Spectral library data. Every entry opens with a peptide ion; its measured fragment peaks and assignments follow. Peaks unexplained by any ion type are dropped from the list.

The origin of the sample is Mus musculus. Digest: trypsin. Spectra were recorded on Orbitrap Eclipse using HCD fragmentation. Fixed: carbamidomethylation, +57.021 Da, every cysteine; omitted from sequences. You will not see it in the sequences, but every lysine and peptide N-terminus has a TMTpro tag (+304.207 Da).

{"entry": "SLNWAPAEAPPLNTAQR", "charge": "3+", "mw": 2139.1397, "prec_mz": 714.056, "peaks": [[141.102,0.131,"internal AP-CO"],[159.092,0.403,"W immonium"],[169.097,0.231,"internal AP"],[175.119,0.074,"y1"],[298.140,0.241,"internal PAE"],[305.215,0.064,"cleaved tag"],[369.177,0.121,"internal APAE"],[392.247,0.102,"b1"],[400.225,0.066,"y7 2+"],[448.751,0.261,"y8 2+"],[505.331,0.161,"b2"],[589.306,0.074,"y5"],[591.379,0.048,"a3"],[619.374,0.798,"b3"],[702.390,0.063,"y6"],[777.458,0.192,"a4"],[799.443,0.303,"y7"],[805.453,0.364,"b4"],[848.495,0.054,"a5"],[859.464,0.051,"b5-NH3"],[876.490,0.472,"b5"],[878.484,0.042,"y8-H2O"],[879.469,0.136,"y8-NH3"],[896.495,1.000,"y8"],[967.532,0.266,"y9"],[1096.575,0.181,"y10"],[1167.613,0.111,"y11"],[1264.665,0.667,"y12"]]}
Confidence: secure

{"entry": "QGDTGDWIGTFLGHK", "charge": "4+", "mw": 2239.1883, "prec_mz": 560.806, "peaks": [[110.072,0.060,"H immonium"],[120.081,0.240,"F immonium"],[159.092,0.903,"W immonium"],[256.093,0.064,"internal GDT-H2O"],[274.104,0.065,"internal GDT"],[274.119,0.071,"internal DW-CO"],[294.693,0.214,"y2 2+"],[302.114,0.063,"internal DW"],[305.215,0.175,"cleaved tag"],[323.204,0.237,"y3 2+"],[379.746,0.138,"y4 2+"],[433.273,0.359,"b1"],[451.320,0.606,"y1"],[453.280,0.120,"y5 2+"],[473.268,0.086,"b2-NH3"],[490.294,0.182,"b2"],[503.804,0.094,"y6 2+"],[523.310,0.204,"y7-H2O 2+"],[532.315,0.687,"y7 2+"],[579.852,0.083,"y8-H2O 2+"],[588.379,0.291,"y2"],[588.857,0.333,"y8 2+"],[605.321,0.508,"b3"],[645.400,0.588,"y3"],[681.895,0.078,"y9 2+"],[706.369,0.114,"b4"],[758.484,0.151,"y4"],[763.391,0.073,"b5"],[860.406,0.173,"b6-H2O"],[878.417,1.000,"b6"],[1036.500,0.062,"a7"],[1064.495,0.148,"b7"]]}
Confidence: secure